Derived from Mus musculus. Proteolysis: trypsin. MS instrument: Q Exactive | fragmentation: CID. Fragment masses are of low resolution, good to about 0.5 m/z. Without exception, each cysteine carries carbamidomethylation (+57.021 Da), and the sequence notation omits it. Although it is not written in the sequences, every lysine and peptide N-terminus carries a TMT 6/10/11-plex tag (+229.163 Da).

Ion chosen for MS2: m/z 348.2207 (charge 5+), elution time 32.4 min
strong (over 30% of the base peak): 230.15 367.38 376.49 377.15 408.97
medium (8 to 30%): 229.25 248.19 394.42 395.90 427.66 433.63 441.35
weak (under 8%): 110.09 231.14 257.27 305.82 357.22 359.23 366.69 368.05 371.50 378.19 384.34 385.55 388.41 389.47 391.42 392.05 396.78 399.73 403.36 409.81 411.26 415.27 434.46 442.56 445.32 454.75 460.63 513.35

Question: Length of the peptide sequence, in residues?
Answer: Length: 9 residues.

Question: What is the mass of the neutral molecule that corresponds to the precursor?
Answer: The value is 1736.067 Da, the product of (m/z − 1.00728) and 5.

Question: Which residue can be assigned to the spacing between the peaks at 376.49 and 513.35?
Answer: The residue matching the gap of 136.86 is histidine (H), residue mass 137.06.

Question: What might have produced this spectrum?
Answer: ARPESKPHK
Confidence: probable

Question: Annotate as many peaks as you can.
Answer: 110.09 immonium H; 229.25 b2^2+; 376.49 y1; 408.97 b7^3+; 427.66 y7^3+; 513.35 y2

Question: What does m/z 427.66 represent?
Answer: The peak at m/z 427.66 comes from y7^3+, that is, the last 7 residues (PESKPHK), charge 3+.

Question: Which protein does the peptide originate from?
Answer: Atypical kinase COQ8A, mitochondrial (Coq8a, Q60936), residues 183 to 191.

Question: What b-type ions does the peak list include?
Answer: b2 and b7.

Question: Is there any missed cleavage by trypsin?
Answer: No missed sites.